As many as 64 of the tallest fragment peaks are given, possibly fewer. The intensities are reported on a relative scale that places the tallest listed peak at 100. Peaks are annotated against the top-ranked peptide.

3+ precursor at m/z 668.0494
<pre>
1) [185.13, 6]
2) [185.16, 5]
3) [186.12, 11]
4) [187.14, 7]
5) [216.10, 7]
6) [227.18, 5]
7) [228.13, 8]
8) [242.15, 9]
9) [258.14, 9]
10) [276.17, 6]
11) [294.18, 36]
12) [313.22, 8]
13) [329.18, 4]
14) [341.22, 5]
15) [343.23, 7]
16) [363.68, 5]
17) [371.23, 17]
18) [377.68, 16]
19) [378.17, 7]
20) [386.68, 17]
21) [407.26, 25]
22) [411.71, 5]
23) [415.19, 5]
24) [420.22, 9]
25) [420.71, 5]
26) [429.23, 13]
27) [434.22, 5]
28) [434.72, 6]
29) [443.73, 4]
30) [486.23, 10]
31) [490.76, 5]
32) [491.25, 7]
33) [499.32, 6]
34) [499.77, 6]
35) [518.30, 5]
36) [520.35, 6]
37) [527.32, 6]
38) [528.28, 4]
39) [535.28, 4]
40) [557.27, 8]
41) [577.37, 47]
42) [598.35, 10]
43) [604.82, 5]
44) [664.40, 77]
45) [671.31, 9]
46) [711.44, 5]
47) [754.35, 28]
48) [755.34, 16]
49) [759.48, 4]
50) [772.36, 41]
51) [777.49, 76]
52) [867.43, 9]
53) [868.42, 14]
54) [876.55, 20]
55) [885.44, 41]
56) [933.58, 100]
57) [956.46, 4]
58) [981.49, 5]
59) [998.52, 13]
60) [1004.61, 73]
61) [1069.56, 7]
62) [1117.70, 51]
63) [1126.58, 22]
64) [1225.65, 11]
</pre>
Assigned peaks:
ion	m/z
y2 +FK	294.18
y3 +I	407.26
y4 +I	520.35
y5 +G	577.37
y6 +S	664.40
y7 +L	777.49
y8 +V	876.55
y9 +G	933.58
y10 +A	1004.61
y11 +L	1117.70
b2 +GK	186.12
b4 +ND	415.19
b5 +A	486.23
b6 +A	557.27
b7 +N	671.31
b8 +T	772.36
b8^2	386.68
b9 +I	885.44
b10 +L	998.52
b10^2	499.77
b11 +A	1069.56
b11^2	535.28
b12 +G	1126.58
b13 +V	1225.65
y2-H2O	276.17
y7-H2O	759.48
b8-H2O	754.35
b8-NH3	755.34
b8-H2O^2	377.68
b8-NH3^2	378.17
b9-H2O	867.43
b9-NH3	868.42
b9-H2O^2	434.22
b10-H2O^2	490.76
b10-NH3^2	491.25
b13-NH3^2	604.82
int(LA)	185.13
int(NT)	216.10
int(IL)	227.18
int(AGV)	228.13
int(LAG)	242.15
int(LSG)	258.14
int(NTI)	329.18
int(LAGV)	341.22
int(LSGI)	371.23
Peptide matches: {"GKNDAANTILAGVLSGIIFK": "99%"}
Modifications: none | Molecular formula: C90H152N24O27 | Backbone bonds with an ion: 16 of 19 | From protein: Mitochondrial import inner membrane translocase subunit tim23 (CTHT_0024480, G0S5E1) | Location: 178-197 | Taxon: Chaetomium thermophilum | Observed mass: 2001.126 Da

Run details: Sample origin: Thermochaetoides thermophila. Sample conditions: material: purified mitochondrial complex I. Digest: trypsin. The peptide ions were fragmented by HCD; the mass spectrometer was Orbitrap Fusion Lumos.